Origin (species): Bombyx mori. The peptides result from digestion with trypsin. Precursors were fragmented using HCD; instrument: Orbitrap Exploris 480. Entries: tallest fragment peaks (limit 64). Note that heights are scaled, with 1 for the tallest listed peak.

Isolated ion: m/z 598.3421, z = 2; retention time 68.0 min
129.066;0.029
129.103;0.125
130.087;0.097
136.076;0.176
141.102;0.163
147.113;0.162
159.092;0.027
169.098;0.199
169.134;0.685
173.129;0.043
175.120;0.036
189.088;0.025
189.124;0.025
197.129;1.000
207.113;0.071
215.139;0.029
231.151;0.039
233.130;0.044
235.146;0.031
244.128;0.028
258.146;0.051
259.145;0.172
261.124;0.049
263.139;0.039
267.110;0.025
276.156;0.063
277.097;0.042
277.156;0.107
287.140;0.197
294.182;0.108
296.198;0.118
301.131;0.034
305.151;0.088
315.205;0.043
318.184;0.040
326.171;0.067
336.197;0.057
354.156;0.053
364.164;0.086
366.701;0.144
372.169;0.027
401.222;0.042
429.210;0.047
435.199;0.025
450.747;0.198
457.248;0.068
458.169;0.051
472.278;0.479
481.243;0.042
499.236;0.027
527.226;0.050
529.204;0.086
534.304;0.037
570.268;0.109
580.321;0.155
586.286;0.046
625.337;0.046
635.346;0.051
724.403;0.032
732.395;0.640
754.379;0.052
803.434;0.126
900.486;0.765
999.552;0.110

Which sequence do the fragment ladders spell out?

In neutral form, the 2+ precursor at m/z 598.3421 has a mass of 1194.670 Da.

y series, read from the C-terminus, starting from water plus a proton (19.018):
y1 147.113: +128.095 = K
y2 276.156: +129.043 = E
y4 472.278: +196.122 = a mass that would fit P + V
y5 635.346: +163.068 = Y
y6 732.395: +97.049 = P
y7 803.434: +71.039 = A
y8 900.486: +97.052 = P
y9 999.552: +99.066 = V
Final y -> MH+: 196.12 = a mass that would fit P + V

b-ion ladder, read starting at the N-terminus, from a single proton (1.007):
b2 197.129: +196.122 = a mass that would fit P + V
b3 296.198: +99.069 = V
b ion 724.403: +428.205 = residues left unassigned

Reading, N- to C-terminus: [196.122 Da]VPAPY[196.122 Da]EK (unresolved stretches are given as masses).

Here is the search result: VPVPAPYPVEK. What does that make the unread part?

VP weighs 196.121, for the gap of 196.122.
PV weighs 196.121, for the gap of 196.122.
Peptide mass: 1194.665 Da (calculated).

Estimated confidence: very strong, 99%
Peak labels: {"y1-H2O": 129.103, "y1-NH3": 130.087, "Y immonium": 136.076, "internal PA-CO": 141.102, "y1": 147.113, "internal PA": 169.098, "a2": 169.134, "b2": 197.129, "internal PY-CO": 233.130, "y2-H2O": 258.146, "internal PY": 261.124, "y2": 276.156, "internal PVP": 294.182, "b3": 296.198, "internal PVE": 326.171, "y6++": 366.701, "y8++": 450.747, "internal PYPV": 457.248, "y4": 472.278, "internal PYPVE": 586.286, "internal PVPAPY": 625.337, "y5": 635.346, "b7": 724.403, "y6": 732.395, "y7": 803.434, "y8": 900.486, "y9": 999.552}